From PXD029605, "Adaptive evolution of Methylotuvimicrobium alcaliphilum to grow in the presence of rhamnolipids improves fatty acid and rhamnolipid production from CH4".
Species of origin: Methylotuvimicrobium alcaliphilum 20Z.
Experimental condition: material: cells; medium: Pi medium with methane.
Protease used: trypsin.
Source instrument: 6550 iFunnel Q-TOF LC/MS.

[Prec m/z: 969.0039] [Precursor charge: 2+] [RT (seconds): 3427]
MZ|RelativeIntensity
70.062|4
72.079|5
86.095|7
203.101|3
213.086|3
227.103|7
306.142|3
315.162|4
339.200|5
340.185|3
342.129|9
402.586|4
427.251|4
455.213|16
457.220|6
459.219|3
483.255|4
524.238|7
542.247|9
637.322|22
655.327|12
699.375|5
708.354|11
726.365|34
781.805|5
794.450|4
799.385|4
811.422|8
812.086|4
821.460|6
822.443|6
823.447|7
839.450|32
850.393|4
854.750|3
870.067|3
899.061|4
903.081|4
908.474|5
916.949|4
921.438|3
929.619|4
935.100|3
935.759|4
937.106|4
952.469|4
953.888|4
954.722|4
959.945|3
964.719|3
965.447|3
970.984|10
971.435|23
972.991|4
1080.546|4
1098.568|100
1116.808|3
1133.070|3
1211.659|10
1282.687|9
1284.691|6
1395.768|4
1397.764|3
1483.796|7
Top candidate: DPELSIAIPPEEDIASIK
Posterior probability: 90%
Modifications: none | Monoisotopic mass: 1936.0041 Da | Source protein: Na(+)-translocating NADH-quinone reductase subunit C (nqrC, G4STG1) | Organism: Methylotuvimicrobium alcaliphilum | Precursor neutral mass: 1935.993 Da | Order not fixed by the main ion series: D1-P2, P9-K18
Interpreted peaks: 86.10 (imm(L/I)); 213.09 (b2); 227.10 (internal PE); 340.19 (internal PEL); 342.13 (b3); 455.21 (b4); 524.24 (b5-18); 542.25 (b5); 637.32 (b6-18); 655.33 (b6); 708.35 (b7-18); 726.37 (b7); 839.45 (b8); 1080.55 (y10-18); 1098.57 (y10); 1211.66 (y11); 1282.69 (y12); 1395.77 (y13)